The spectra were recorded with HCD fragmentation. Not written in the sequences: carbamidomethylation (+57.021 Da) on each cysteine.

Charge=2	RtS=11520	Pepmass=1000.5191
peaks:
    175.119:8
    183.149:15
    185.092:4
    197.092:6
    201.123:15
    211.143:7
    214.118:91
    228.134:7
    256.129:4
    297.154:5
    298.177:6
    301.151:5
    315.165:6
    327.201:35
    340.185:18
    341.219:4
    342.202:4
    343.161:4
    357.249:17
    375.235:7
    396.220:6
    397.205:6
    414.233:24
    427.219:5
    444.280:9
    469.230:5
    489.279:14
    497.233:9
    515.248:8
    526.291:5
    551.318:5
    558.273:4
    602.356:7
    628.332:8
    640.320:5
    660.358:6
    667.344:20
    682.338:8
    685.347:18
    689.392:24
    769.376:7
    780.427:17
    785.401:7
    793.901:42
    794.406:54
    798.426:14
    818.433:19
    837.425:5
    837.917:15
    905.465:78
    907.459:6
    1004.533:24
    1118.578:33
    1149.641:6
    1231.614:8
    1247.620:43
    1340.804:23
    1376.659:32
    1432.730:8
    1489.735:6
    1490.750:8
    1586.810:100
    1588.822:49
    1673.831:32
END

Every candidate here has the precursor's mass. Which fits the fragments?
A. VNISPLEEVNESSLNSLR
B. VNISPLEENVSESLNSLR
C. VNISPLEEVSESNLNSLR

B; VNISPLEENVSESLNSLR. Looking at matched b and y ions, we get 17 for A, 19 for B and 15 for C.

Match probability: 0.99
Assigned peaks: 175.119 y1, 183.149 internal PL-CO, 185.092 internal SP, 197.092 b2-NH3, 201.123 internal IS, 211.143 internal PL, 214.118 b2, 228.134 internal NI, 297.154 internal NIS-H2O, 298.177 internal ISP, 301.151 internal NVS, 315.165 internal NIS, 327.201 b3, 340.185 internal PLE, 343.161 internal ENV, 375.235 y3, 396.220 b4-H2O, 397.205 b4-NH3, 414.233 b4, 427.219 internal SPLE, 469.230 internal PLEE, 489.279 y4, 602.356 y5, 682.338 internal PLEENV, 689.392 y6, 793.901 y14^2, 794.406 y14^2 iso1, 818.433 y7, 837.425 y15^2, 905.465 y8, 1004.533 y9, 1118.578 y10, 1247.620 y11, 1376.659 y12, 1489.735 y13, 1490.750 y13 iso1, 1586.810 y14, 1673.831 y15